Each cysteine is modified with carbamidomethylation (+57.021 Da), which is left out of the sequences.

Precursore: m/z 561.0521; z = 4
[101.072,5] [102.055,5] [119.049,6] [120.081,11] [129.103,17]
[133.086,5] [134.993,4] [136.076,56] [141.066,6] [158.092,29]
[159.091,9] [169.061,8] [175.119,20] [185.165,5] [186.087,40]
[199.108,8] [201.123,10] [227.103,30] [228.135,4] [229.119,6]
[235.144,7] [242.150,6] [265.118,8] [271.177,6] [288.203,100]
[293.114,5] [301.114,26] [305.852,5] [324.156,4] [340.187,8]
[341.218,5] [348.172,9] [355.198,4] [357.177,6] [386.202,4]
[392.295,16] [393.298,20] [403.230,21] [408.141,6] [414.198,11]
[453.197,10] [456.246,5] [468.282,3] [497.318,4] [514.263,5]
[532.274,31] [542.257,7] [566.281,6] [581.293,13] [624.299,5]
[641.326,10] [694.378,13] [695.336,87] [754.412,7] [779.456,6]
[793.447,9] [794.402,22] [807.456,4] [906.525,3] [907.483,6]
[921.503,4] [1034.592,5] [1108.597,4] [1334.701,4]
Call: NADLQVLKPEPELVYEDLR
Match confidence: secure, 99%
Mods: none; Calculated mass: 2240.1689 Da; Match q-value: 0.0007; Protein match: Polymeric immunoglobulin receptor (PIGR, P01833); Taxon: Homo sapiens; Residues whose order the peaks leave open: N1-A2, K8-E10, P11-E12
Peak identities:
101.072: Imm-Q
102.055: Imm-E
136.076: Imm-Y
158.092: a2
169.061: b2-NH3
175.119: y1
186.087: b2
199.108: int PE-CO
201.123: int DL-CO
227.103: int PE
228.135: int QV
229.119: int DL
242.150: int LQ
265.118: int YE-CO
271.177: y2-NH3
288.203: y2
293.114: int YE
301.114: b3
324.156: int PEP
340.187: int PEL
341.218: int LQV
348.172: y5 2+
355.198: int KPE
357.177: int DLQ
386.202: y3-NH3
403.230: y3
408.141: int YED
414.198: b4
453.197: int PEPE
456.246: int DLQV
468.282: int LKPE
514.263: y4-H2O
532.274: y4
542.257: b5
566.281: int PEPEL
624.299: b6-NH3
641.326: b6
695.336: y5
754.412: b7
794.402: y6
907.483: y7
1108.597: b10
1334.701: b12

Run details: Species of origin: Homo sapiens. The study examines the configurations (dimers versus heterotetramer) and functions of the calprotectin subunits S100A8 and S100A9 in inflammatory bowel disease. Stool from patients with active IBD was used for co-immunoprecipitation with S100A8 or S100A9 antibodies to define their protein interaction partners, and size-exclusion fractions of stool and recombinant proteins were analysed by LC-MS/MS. The proteins underwent trypsin digestion. Recorded with HCD fragmentation (instrument: Orbitrap Eclipse).